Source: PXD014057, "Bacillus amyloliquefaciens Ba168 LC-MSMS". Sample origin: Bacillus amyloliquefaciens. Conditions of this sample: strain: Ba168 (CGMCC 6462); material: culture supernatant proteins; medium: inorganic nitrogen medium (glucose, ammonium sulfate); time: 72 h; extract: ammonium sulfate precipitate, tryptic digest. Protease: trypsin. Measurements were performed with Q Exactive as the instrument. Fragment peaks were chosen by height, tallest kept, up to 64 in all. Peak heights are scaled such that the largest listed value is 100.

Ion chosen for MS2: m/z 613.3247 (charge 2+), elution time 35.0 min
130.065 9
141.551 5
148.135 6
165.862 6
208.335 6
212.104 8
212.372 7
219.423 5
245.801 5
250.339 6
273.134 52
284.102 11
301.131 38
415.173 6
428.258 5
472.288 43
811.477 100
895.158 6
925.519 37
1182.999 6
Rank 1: NWNPNKPLSR (strong, 90%)
Mods: none
Theoretical neutral mass: 1224.6364 Da
Mass error: -1.2 ppm
Backbone bonds with an ion: 3 of 9
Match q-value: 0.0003
Peak labels: y7 = 811.477 | a2 = 273.134 | y4 = 472.288 | b2 = 301.131 | y8 = 925.519 | b2-17 = 284.102 | NP internal = 212.104 | b3 = 415.173